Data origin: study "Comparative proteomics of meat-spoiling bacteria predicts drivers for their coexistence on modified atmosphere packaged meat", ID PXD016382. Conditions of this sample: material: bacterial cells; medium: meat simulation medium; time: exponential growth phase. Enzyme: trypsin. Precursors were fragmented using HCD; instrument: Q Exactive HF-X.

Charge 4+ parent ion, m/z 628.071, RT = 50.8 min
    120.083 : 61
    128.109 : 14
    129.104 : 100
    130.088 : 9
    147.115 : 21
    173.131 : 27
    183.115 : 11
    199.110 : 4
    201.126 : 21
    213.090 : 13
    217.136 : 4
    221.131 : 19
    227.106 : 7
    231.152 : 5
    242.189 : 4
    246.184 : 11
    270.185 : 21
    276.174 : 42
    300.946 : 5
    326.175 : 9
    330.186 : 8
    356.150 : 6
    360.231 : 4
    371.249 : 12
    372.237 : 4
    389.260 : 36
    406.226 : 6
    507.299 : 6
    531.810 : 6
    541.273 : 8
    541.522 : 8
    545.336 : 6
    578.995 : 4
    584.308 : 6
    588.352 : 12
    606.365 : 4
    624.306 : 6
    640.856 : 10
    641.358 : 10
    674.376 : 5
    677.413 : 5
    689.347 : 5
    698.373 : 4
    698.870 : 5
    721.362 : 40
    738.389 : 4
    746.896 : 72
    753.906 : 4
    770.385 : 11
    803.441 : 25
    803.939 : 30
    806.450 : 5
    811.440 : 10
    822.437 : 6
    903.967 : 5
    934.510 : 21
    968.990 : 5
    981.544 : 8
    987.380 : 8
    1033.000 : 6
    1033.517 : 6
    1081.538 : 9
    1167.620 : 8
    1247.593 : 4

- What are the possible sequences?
    VTFPEEYHSEDLKGAEAVFNVK (firm)

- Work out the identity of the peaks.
  y1+ at 147.12; y2+ at 246.18; y3+ at 360.23; y4+ at 507.30; y5+ at 606.37; y6+ at 677.41; y7+ at 806.45; y9+ at 934.51; y10++ at 531.81; y11++ at 588.35; y14++ at 753.91; y15++ at 822.44; y16++ at 903.97; y18++ at 1033.00; y19++ at 1081.54; y19+++ at 721.36; y19++++ at 541.27; y20+++ at 770.39; b2+ at 201.13; y1-H2O+ at 129.10; y1-NH3+ at 130.09; b2-H2O+ at 183.12; b3-H2O+ at 330.19; a2+ at 173.13; int. PEE at 356.15; imm F at 120.08; y19++++ isotope at 541.52
Another precursor seems to contribute: FKLPDIGEGIHEGEIVK (3+, m/z 627.68): b2+ at 276.17; b3+ at 389.26; y5+ at 545.34; y6+ at 674.38; y7+ at 811.44; y9+ at 981.54; y11+ at 1167.62